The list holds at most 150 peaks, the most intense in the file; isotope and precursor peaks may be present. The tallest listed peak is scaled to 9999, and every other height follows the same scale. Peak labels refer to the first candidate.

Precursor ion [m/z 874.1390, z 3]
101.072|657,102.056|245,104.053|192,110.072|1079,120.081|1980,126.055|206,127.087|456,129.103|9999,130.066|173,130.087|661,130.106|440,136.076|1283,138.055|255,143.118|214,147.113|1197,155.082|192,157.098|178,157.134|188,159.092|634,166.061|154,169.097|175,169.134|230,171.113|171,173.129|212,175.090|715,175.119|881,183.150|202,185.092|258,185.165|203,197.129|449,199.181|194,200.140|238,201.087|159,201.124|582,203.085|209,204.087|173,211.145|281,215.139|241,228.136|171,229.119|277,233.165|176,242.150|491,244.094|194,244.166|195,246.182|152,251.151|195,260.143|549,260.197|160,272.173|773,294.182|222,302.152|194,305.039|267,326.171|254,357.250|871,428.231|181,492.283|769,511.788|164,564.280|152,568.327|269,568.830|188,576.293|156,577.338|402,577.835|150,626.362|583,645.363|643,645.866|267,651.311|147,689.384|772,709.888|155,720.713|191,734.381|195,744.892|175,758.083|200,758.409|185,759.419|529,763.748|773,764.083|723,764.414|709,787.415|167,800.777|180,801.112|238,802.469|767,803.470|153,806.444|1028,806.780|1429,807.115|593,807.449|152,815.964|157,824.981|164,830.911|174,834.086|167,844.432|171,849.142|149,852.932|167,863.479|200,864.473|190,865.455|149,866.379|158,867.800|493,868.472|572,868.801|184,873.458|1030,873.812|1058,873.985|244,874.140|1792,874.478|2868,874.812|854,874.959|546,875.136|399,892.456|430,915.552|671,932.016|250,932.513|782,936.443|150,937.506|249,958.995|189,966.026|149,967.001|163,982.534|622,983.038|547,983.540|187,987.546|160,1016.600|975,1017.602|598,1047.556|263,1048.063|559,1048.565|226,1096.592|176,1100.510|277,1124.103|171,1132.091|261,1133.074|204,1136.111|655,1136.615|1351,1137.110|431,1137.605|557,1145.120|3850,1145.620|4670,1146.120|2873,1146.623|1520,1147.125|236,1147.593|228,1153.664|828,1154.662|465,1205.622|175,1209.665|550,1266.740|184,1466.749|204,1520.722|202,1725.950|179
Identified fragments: imm Q (101.072); imm E (102.056); imm M (104.053); imm H (110.072); y1-H2O (129.103); y1-NH3 (130.087); y1-H2O iso1 (130.106); y1 (147.113); a2 (175.090); b2 (203.085); y5-H2O++ (242.150); y2 (260.197); internal-PVE (326.171); y3 (357.250); b4 (428.231); internal-PVETH (564.280); y11-H2O++ (568.327); y11-H2O++ iso1 (568.830); y11++ (577.338); y11++ iso1 (577.835); internal-PVETHS (651.311); y7 (689.384); y21+++ (763.748); y21+++ iso1 (764.083); y21+++ iso2 (764.414); y8 (802.469); y8 iso1 (803.470); y22+++ (806.444); y22+++ iso1 (806.780); y22+++ iso2 (807.115); y22+++ iso3 (807.449); b15++ (852.932); y16++ (863.479); precursor-H2O+++ (867.800); precursor+++ (873.812); precursor+++ iso1 (874.140); precursor+++ iso2 (874.478); precursor+++ iso3 (874.812); y9 (915.552); y17++ (932.016); y17++ iso1 (932.513); b17++ (966.026); y18++ (982.534); y18++ iso1 (983.038); y18++ iso2 (983.540); y10 (1016.600); y10 iso1 (1017.602); y20++ (1096.592); b21++ (1132.091); y21-H2O++ (1136.111); y21-H2O++ iso1 (1136.615); y21-H2O++ iso2 (1137.110); y21-H2O++ iso3 (1137.605); y21++ (1145.120); y21++ iso1 (1145.620); y21++ iso2 (1146.120); y21++ iso3 (1146.623); y11 (1153.664); y11 iso1 (1154.662); y12 (1266.740); b13 (1466.749); y16 (1725.950)
Candidate sequences: {"AMKPVETHSLQMLHTILSTGSPLK as its M+1 isotope": "strong, 90%"}
Elemental formula: C115H195N31O34S2; Theoretical neutral mass: 2618.3924 Da; Matched intensity: 67%; Backbone bonds with an ion: 15 of 23; From protein: Acetoacetyl-CoA synthetase (AACS, Q86V21); Measured neutral mass: 2619.395 Da (M+1 peak)

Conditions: Sample organism: Homo sapiens. The sample: material: kidney tissue; method: LC-MS/MS, Q Exactive HF. Digestion: trypsin. Precursor fragmentation: HCD.